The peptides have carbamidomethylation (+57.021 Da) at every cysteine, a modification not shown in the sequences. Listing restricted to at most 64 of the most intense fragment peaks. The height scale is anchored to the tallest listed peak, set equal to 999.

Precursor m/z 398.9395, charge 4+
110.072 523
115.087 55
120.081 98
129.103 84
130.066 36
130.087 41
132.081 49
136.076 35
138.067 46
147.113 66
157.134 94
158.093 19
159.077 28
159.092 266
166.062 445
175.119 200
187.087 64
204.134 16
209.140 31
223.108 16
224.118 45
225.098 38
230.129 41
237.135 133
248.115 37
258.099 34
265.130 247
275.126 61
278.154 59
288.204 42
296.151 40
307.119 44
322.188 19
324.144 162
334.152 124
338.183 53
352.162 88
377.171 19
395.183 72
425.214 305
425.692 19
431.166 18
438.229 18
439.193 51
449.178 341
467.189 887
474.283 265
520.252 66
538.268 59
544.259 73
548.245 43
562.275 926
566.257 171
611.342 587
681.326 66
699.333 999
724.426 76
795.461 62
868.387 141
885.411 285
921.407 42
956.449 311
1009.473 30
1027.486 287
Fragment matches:
imm H: 110.07
imm Y: 136.08
a1: 138.07
y1-NH3: 158.09
imm W: 159.09
b1: 166.06
y1: 175.12
int(HS): 225.10
a2: 237.14
b2: 265.13
int(HH): 275.13
int(WH-CO): 296.15
int(WH): 324.14
b3-H2O: 334.15
y2: 338.18
b3: 352.16
int(AWH): 395.18
y3: 425.21
a4: 439.19
b4-H2O: 449.18
b4: 467.19
y4-H2O: 544.26
b5-H2O: 548.25
y4: 562.28
b5: 566.26
y5-H2O: 681.33
y5: 699.33
y6-NH3: 868.39
y6: 885.41
y7: 956.45
y8-H2O: 1009.47
y8: 1027.49
Candidate: [Formyl]-HVSDVAAWHHSYR, fair; alternatively HVS[Formyl]DVAAWHHSYR, speculative
Localization is not certain.
From protein: Uncharacterized protein (SMACR_05559, A0A8S8ZTV1) | Position in protein: 132-144 | Organism: Sordaria macrospora

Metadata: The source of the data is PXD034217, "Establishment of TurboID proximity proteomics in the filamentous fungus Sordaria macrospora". The sample comes from Sordaria macrospora. Recorded for this sample: material: mycelium; medium: Sordaria Westergaard's medium with 50 nM biotin and 40 mg/L arginine; time: 4 days growth; treatment: biotin boost 10 µM, 30 min; extract: biotin affinity purification (Strep-Tactin). For digestion, trypsin was used. The data come from Q Exactive HF. Fragment m/z values are singly charged equivalents where a charge could be assigned, and as recorded otherwise.